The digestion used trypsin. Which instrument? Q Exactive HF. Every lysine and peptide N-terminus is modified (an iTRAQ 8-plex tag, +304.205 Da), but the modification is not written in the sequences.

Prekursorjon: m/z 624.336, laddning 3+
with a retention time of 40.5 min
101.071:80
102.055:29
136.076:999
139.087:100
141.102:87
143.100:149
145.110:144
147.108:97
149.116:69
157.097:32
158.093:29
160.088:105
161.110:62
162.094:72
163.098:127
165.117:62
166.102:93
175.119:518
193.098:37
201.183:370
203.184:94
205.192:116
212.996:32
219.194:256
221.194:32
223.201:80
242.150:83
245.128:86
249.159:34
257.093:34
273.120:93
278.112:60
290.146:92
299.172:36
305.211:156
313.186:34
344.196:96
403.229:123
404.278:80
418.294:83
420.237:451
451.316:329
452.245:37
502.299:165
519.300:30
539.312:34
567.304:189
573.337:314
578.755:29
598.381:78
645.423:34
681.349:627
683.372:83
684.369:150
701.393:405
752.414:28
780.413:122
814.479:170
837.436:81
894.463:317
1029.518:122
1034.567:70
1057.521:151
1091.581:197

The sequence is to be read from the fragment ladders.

Neutral precursor mass: 1869.986 Da, from m/z 624.336 at charge 3+.

y series | from C-terminus | start H2O + H+ (19.018):
y1 175.119: +156.101 = R
y2 290.146: +115.027 = D
y3 403.229: +113.083 = L/I
y4 502.299: +99.070 = V
y5 573.337: +71.038 = A
y6 701.393: +128.056 = Q
y7 814.479: +113.086 = L/I
y9 1034.567: +220.088 = a gap that could be G + Y
y10 1091.581: +57.014 = G
From: last y ion; to: whole peptide (MH+); difference: 779.41 = a gap of unknown composition

With a proton (1.007) as the starting point, the b ladder from the N-terminus reads:
b1 420.237: +419.230 = D with the terminal +304.21
b2 567.304: +147.067 = F
b3 681.349: +114.045 = N
b4 780.413: +99.064 = V
b5 837.436: +57.023 = G
b6 894.463: +57.027 = G
b7 1057.521: +163.058 = Y

Assigned peptide DFNVGGYIQAVLDR, theoretical mass 1869.989 Da. Telling L from I takes more than these masses.

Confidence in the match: near certain, 99%
Fragment matches:
175.119  y1
290.146  y2
403.229  y3
502.299  y4
573.337  y5
701.393  y6
814.479  y7
1034.567  y9
1091.581  y10
420.237  b1
567.304  b2
681.349  b3
780.413  b4
837.436  b5
894.463  b6
1057.521  b7
158.093  y1-NH3
273.120  y2-NH3
683.372  y6-H2O
684.369  y6-NH3
539.312  a2
157.097  int VG
242.150  int IQ
278.112  int GGY
299.172  int QAV
313.186  int IQA
101.071  immonium Q
136.076  immonium Y
305.211  whole tag